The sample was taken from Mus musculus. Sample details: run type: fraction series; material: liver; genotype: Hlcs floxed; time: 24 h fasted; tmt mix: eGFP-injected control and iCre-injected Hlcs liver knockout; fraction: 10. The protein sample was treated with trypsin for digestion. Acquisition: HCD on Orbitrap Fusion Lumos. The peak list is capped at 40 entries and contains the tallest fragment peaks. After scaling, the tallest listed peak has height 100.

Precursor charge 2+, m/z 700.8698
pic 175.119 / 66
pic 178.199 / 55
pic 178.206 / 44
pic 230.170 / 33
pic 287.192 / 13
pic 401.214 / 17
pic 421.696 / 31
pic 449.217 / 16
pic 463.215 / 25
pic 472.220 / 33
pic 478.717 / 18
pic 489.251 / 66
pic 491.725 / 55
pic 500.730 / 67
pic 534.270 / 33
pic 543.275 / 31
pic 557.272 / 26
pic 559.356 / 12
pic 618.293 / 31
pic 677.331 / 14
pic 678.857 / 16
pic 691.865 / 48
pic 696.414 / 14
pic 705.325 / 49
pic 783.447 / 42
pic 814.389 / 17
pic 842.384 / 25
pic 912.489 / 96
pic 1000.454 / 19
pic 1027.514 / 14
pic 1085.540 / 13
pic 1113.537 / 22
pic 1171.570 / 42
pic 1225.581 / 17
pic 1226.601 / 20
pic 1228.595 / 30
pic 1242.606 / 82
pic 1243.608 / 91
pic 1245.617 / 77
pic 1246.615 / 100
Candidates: {"[TMT6plex]-GSDESHTGILR": 0.99}
Modifications: a TMT 6/10/11-plex tag on the N-terminus
Chemical formula: C55[13C]4H98N17[15N]O21
Explained intensity: 55%
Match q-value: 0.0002
From protein: Methionine-R-sulfoxide reductase B2, mitochondrial (Msrb2, Q78J03)
Precursor neutral mass: 1399.725 Da
Residues whose order the peaks leave open: none
Fragment matches: 175.119 -> y1, 559.356 -> y5, 696.414 -> y6, 783.447 -> y7, 912.489 -> y8, 1027.514 -> y9, 287.192 -> b1, 489.251 -> b3, 618.293 -> b4, 705.325 -> b5, 842.384 -> b6, 421.696 -> b6^2, 472.220 -> b7^2, 1000.454 -> b8, 500.730 -> b8^2, 1113.537 -> b9, 557.272 -> b9^2, 463.215 -> b7-H2O^2, 491.725 -> b8-H2O^2, 677.331 -> a5, 814.389 -> a6, 1085.540 -> a9, 691.865 -> p-H2O^2, 230.170 -> intact tag